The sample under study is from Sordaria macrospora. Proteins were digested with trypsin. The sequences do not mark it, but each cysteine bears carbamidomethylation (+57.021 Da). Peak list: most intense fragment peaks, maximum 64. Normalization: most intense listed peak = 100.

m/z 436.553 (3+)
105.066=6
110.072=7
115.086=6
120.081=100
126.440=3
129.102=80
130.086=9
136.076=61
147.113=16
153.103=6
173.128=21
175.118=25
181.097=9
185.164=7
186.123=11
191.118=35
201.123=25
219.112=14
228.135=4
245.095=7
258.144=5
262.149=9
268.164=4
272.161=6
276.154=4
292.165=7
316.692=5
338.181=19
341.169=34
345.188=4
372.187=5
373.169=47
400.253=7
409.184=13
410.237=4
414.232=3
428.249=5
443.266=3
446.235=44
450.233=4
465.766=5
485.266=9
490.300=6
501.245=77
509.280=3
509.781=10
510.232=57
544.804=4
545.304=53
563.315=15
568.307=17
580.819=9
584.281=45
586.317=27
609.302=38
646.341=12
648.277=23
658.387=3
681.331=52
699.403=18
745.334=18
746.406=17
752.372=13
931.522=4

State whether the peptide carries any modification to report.
Yes, it is modified: oxidation on M7.

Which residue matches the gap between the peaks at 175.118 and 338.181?
Observed 163.063, residue mass 163.063, matched to tyrosine (Y).

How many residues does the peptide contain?
10 amino acid residues.

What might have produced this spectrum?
{"YKSLAPM(ox)YYR": "very strong"}

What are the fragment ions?
y(1)	175.118
y(2)	338.181
y(3)	501.245
y(4)	648.277
y(5)	745.334
y(5)²⁺	373.169
b(2)	292.165
b(5)	563.315
y(4)-CH4SO	584.281
y(5)-CH4SO	681.331
y(5)-CH4SO²⁺	341.169
y(6)-CH4SO	752.372
b(3)-H2O²⁺	181.097
b(5)-H2O	545.304
int. SLA	272.161
int. KSLA	400.253
Y immonium	136.076
Probably co-isolated: AGKDLTIVTM(ox)SR/3 at m/z 436.57, with y(2) 262.149, b(4) 372.187, y(3) 409.184, y(4) 510.232, b(6) 586.317, y(5) 609.302, b(7) 699.403